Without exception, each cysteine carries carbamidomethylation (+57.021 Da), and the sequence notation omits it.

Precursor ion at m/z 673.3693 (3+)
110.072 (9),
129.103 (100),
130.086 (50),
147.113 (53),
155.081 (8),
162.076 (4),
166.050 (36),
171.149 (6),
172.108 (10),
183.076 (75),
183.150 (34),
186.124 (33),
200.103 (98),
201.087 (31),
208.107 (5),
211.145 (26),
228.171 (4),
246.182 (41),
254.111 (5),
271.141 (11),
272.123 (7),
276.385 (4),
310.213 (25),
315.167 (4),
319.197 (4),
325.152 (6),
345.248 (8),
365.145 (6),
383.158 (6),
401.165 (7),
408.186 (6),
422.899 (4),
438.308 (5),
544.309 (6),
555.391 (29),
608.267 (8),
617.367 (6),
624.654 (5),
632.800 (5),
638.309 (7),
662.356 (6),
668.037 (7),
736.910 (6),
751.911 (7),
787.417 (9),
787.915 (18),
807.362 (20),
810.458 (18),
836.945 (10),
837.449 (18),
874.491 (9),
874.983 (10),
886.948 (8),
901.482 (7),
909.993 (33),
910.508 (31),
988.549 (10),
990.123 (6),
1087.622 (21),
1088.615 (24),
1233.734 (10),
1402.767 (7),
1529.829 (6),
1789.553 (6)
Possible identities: {"AQAEAEGKPSESKKPIVVK + a sodium ion in place of a proton (+21.982 Da) (site open)": "40%"}
Observed mass: 2017.086 Da
Matched peaks:
129.103	y1-H2O
130.086	y1-NH3
147.113	y1
172.108	a2
183.076	b2-NH3
183.150	int(PI-CO)
186.124	int(GK)
200.103	b2
201.087	int(AE)
211.145	int(PI)
228.171	y2-H2O
246.182	y2
254.111	b3-NH3
271.141	b3
272.123	int(AEA)
310.213	int(PIV)
315.167	int(EGK)
345.248	y3
383.158	b4-NH3
438.308	int(KPIV)
555.391	y5
617.367	y11++
874.491	y16++
886.948	b17++
901.482	y17-NH3++
909.993	y17++
1233.734	y11

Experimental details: Material from Arabidopsis thaliana was analysed. Recorded for this sample: material: seedlings, 3 days old; strain: Col-0; genotype: pACTIN2::FLAG-eL18y transgenic; extract: anti-FLAG immunoprecipitate; method: in-gel digest, nanoLC-MS/MS Q Exactive. Digestion enzyme: trypsin. Which fragmentation method? HCD.